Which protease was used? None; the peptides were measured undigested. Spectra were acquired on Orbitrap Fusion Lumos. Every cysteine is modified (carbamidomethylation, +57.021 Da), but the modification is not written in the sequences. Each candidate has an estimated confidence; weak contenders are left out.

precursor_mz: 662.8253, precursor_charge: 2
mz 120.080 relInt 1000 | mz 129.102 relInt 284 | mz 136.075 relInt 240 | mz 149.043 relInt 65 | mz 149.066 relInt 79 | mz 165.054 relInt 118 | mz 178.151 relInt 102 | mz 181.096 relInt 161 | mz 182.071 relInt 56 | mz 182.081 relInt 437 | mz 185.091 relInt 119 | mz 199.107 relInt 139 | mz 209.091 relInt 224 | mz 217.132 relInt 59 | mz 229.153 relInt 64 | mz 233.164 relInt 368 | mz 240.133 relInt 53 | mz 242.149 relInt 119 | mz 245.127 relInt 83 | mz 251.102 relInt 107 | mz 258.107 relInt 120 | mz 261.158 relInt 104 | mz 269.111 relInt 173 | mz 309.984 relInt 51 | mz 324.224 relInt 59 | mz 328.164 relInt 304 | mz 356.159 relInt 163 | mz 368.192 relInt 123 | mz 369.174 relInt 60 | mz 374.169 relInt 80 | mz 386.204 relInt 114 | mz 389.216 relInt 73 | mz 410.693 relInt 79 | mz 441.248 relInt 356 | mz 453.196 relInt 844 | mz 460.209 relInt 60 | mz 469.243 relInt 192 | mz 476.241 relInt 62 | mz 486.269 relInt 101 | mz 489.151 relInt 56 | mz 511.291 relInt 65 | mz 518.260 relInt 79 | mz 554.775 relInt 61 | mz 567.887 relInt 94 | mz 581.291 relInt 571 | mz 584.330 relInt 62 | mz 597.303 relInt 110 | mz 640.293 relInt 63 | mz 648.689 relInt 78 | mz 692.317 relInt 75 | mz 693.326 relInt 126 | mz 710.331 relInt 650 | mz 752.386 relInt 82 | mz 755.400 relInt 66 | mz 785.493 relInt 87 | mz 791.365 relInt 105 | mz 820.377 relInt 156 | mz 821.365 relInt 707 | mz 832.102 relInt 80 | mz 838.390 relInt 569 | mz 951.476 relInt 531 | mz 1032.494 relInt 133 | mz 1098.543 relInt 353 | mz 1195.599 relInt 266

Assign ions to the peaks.
120.08: Imm-F
136.08: Imm-Y
182.08: y_1
185.09: int PS
199.11: a_2
209.09: b_2-H2O
217.13: int PF-CO
233.16: int FL-CO
242.15: int LQ
245.13: int PF
251.10: y_2-H2O
258.11: int QE
261.16: int FL
269.11: y_2
356.16: b_3-H2O
368.19: int QEK-H2O
374.17: b_3
386.20: int QEK
389.22: int FLQ
410.69: y_7-H2O^2+
453.20: y_4
469.24: b_4-H2O
476.24: y_8^2+
486.27: int PFLQ
518.26: int FLQE
581.29: y_5
597.30: b_5-H2O
692.32: y_6-H2O
710.33: y_6
820.38: y_7-H2O
821.37: y_7-NH3
838.39: y_7
951.48: y_8
1098.54: y_9
1195.60: y_10

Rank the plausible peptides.
- EPFLQEKPSSY (almost certain)